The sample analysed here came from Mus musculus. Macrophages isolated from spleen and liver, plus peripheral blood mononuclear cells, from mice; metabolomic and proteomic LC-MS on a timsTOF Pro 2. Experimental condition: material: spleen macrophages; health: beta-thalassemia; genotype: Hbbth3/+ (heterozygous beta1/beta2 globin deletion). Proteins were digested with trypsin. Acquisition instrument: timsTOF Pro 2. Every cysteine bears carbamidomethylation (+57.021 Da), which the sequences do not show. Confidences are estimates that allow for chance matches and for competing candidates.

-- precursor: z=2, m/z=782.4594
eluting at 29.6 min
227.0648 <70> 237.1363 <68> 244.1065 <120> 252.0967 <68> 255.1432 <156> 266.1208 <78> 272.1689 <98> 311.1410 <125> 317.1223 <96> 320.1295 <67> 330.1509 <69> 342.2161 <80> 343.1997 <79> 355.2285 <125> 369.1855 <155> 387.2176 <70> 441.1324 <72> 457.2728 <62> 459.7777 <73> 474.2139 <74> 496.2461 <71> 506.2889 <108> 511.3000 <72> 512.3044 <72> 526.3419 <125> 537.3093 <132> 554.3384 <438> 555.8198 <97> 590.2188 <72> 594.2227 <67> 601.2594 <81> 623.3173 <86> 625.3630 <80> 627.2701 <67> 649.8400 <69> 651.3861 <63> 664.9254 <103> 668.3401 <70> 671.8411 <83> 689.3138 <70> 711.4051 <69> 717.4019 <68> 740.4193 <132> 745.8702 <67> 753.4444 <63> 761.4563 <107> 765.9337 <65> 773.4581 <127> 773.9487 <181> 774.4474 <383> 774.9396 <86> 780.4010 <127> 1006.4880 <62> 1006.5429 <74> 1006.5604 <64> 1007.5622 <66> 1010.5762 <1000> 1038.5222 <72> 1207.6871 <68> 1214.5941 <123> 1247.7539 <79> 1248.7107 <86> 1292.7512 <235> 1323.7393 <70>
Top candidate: ILNGRPPLGFLNPR
Certainty: 90%
PTMs: none
Molecular formula: C72H118N22O17
Intensity explained: 40%
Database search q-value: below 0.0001
Fragment ions:
ion	m/z
y2-NH3	255.14
y2	272.17
y3-NH3	369.19
y8²⁺	457.27
b9²⁺	459.78
a5	526.34
b5-NH3	537.31
b5	554.34
b6	651.39
y13-NH3²⁺	717.40
prec-H2O²⁺	773.46
prec-NH3²⁺	773.95
y9	1010.58
b12	1292.75